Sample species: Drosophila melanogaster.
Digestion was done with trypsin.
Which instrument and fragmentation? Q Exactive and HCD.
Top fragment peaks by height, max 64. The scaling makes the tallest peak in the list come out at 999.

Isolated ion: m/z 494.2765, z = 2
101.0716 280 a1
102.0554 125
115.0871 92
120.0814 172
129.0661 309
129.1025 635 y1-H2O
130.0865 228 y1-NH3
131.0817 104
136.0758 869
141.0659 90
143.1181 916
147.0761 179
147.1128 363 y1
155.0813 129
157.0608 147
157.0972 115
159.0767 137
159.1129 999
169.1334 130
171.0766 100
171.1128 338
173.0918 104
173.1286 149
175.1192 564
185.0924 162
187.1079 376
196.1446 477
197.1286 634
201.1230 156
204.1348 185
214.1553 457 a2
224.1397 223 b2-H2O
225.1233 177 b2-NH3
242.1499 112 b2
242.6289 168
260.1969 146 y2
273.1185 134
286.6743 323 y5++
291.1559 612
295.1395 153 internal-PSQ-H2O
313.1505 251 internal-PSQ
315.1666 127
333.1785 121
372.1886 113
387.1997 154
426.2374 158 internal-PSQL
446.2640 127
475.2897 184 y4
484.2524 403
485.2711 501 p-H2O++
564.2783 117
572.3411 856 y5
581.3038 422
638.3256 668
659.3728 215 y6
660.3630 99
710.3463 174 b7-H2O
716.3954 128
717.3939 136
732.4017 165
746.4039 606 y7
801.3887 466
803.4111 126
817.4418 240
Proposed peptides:
  QLSSPSQLK (0.99)
Formula: C42H74N12O15
Calculated monoisotopic mass: 986.5397 Da
Explained intensity: 33%
Bond coverage: 6 of 8
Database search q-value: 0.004
From protein: LD25466p (Dmel\CG5776, Q9VK63)
Specificity: one end was not made by the enzyme